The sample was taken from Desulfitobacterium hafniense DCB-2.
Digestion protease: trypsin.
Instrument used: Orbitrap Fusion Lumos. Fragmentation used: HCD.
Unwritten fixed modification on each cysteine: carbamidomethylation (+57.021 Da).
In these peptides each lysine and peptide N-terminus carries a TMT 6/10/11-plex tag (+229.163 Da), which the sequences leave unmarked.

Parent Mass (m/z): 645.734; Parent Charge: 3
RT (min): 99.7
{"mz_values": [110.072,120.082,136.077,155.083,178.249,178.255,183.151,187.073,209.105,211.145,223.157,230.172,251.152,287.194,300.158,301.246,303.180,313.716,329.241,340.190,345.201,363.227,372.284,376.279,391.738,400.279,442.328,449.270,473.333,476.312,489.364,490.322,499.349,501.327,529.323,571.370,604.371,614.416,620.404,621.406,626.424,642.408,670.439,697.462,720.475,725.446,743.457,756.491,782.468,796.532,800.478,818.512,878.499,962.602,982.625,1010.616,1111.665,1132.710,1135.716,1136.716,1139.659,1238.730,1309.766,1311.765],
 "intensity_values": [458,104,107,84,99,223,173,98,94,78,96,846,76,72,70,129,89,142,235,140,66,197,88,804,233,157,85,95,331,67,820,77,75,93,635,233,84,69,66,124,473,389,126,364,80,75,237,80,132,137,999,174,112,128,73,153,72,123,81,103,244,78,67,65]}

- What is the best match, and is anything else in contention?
  GIEITGPLEVAHLK (prob. 99%)

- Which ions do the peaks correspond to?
  376.28 y1 | 489.36 y2 | 626.42 y3 | 313.72 y3^2 | 697.46 y4 | 796.53 y5 | 1135.72 y8 | 287.19 b1 | 400.28 b2 | 529.32 b3 | 642.41 b4 | 743.46 b5 | 800.48 b6 | 1010.62 b8 | 1139.66 b9 | 1238.73 b10 | 1309.77 b11 | 725.45 b5-18 | 782.47 b6-18 | 372.28 a2 | 501.33 a3 | 614.42 a4 | 982.63 a8 | 1111.67 a9 | 155.08 internal GP | 183.15 internal PL-28 | 209.11 internal AH | 211.15 internal PL | 223.16 internal HL-28 | 251.15 internal HL | 300.16 internal EVA | 340.19 internal PLE | 110.07 imm. H | 230.17 whole tag | 1136.72 y8 isotope

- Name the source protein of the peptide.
  4-hydroxy-tetrahydrodipicolinate reductase (dapB, B8FQZ3), residues 54 to 67.

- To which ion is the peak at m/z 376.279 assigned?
  m/z 376.279 represents y1, namely the last residue (K), charge 1+.

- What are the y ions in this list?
  y1, y2, y3, y4, y5 and y8.